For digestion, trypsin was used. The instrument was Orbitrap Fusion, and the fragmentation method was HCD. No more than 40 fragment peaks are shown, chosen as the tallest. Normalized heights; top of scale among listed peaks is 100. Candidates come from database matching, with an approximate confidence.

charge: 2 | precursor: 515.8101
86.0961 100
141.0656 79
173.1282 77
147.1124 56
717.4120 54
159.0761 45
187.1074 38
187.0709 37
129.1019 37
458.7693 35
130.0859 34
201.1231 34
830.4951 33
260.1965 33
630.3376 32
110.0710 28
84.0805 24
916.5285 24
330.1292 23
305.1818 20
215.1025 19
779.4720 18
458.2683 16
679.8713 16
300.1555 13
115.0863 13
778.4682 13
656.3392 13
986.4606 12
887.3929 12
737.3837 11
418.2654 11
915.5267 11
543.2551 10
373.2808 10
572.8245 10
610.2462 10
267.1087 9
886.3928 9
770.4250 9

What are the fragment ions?
84.0805 imm K-NH3; 86.0961 imm L/I; 129.1019 y1-H2O; 130.0859 y1-NH3; 141.0656 internal-TG-H2O; 147.1124 y1; 159.0761 internal-TG; 173.1282 a2; 187.0709 internal-GE; 187.1074 y2-NH3; 201.1231 b2; 300.1555 internal-IGE; 305.1818 y3; 418.2654 y4; 717.4120 y7; 830.4951 y8

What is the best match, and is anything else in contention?
SLIGEIITGK
Est. probability: 0.99
Could also be: none found

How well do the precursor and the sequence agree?
The calculated m/z is 515.8108, so the error is -1.3 ppm.

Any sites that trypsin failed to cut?
No, none.